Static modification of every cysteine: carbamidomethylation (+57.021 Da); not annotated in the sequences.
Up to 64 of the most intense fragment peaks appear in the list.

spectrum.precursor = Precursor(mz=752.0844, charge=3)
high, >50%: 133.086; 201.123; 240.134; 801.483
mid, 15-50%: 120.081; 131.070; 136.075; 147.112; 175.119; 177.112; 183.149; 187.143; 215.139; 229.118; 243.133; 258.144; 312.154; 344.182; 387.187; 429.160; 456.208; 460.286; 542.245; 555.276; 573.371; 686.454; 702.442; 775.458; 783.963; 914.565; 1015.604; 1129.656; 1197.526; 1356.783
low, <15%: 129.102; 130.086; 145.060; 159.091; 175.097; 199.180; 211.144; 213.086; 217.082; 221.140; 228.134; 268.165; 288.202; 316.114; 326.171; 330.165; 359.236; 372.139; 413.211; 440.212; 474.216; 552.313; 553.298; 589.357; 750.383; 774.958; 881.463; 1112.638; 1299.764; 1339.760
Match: [Carbamyl]-TLESVDPLGGLNTIDILTAIR [0.90]
Mods: carbamylation on the N-terminus
Precursor mass error: +4.3 ppm
From protein: Dynamin-1-like protein (DNM1L, O00429)
Residues: 377-397
Observed mass: 2253.231 Da
Residues whose order the peaks leave open: V5-D6, P7-L8, G10-L11
Peak annotations: 145.060 -> b1, 175.119 -> y1, 183.149 -> PL-CO internal, 187.143 -> TI-CO internal, 201.123 -> ID-CO internal, 211.144 -> PL internal, 213.086 -> DP internal, 215.139 -> TI internal, 217.082 -> ES internal, 228.134 -> LN internal, 229.118 -> ID internal, 240.134 -> b2-H2O, 243.133 -> LE internal, 258.144 -> b2, 268.165 -> PLG internal, 288.202 -> y2, 312.154 -> VDP internal, 326.171 -> DPL internal, 330.165 -> LES internal, 359.236 -> y3, 387.187 -> b3, 456.208 -> b4-H2O, 460.286 -> y4, 474.216 -> b4, 552.313 -> PLGGLN internal, 555.276 -> b5-H2O, 573.371 -> y5, 686.454 -> y6, 774.958 -> y15-H2O 2+, 775.458 -> y15-H2O 2+ isotope, 783.963 -> y15 2+, 801.483 -> y7, 914.565 -> y8, 1015.604 -> y9, 1112.638 -> y10-NH3, 1129.656 -> y10, 1299.764 -> y12, 1339.760 -> y13-NH3, 1356.783 -> y13

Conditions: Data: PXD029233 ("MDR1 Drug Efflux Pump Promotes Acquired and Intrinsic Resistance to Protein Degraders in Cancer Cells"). The sample was taken from Homo sapiens. The digestion used trypsin. Fragment ions were generated by HCD.